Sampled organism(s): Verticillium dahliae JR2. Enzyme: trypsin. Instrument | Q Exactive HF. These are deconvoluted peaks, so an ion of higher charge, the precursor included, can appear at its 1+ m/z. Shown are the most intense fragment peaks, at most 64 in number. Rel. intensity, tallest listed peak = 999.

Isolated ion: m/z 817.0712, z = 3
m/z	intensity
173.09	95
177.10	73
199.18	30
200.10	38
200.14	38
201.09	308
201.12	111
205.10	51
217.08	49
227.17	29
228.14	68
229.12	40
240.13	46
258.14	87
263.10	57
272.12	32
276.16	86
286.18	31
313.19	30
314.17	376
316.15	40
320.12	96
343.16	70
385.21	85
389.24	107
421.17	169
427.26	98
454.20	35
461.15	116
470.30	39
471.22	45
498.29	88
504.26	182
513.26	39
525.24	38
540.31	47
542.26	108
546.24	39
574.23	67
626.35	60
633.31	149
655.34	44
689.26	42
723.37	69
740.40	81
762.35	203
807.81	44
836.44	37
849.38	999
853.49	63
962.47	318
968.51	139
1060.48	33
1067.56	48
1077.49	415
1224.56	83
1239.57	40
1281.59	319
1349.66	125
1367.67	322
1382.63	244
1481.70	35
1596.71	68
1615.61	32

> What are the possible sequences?
AEILAQNLDVTGFDISEEDIEK
ID confidence: high, 99%
Lower-ranked matches: nothing close

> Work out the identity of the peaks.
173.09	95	a2
177.10	73	internal GF-CO
199.18	30	internal IL-CO
200.10	38	internal AQ
200.14	38	internal NL-CO
201.09	308	b2
201.12	111	internal VT
205.10	51	internal GF
217.08	49	internal SE
227.17	29	internal IL
228.14	68	internal NL
229.12	40	internal LD
240.13	46	unassigned
258.14	87	y2-H2O
263.10	57	internal FD
272.12	32	unassigned
276.16	86	y2
286.18	31	a3
313.19	30	internal LAQ
314.17	376	b3
316.15	40	internal DVT
320.12	96	internal GFD
343.16	70	internal NLD
385.21	85	unassigned
389.24	107	y3
421.17	169	internal TGFD
427.26	98	b4
454.20	35	unassigned
461.15	116	internal SEED
470.30	39	unassigned
471.22	45	internal QNLD
498.29	88	b5
504.26	182	y4
513.26	39	unassigned
525.24	38	unassigned
540.31	47	unassigned
542.26	108	unassigned
546.24	39	unassigned
574.23	67	unassigned
626.35	60	b6
633.31	149	y5
655.34	44	unassigned
689.26	42	unassigned
723.37	69	b7-NH3
740.40	81	b7
762.35	203	y6
807.81	44	unassigned
836.44	37	b8-NH3
849.38	999	y7
853.49	63	b8
962.47	318	y8
968.51	139	b9
1060.48	33	y9-NH3
1067.56	48	b10
1077.49	415	y9
1224.56	83	y10
1239.57	40	unassigned
1281.59	319	y11
1349.66	125	unassigned
1367.67	322	unassigned
1382.63	244	y12
1481.70	35	y13
1596.71	68	unassigned
1615.61	32	unassigned

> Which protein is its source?
NADP-dependent oxidoreductase domain-containing protein (BJF96_g1088, A0A2J8CTC6), residues 277 to 298.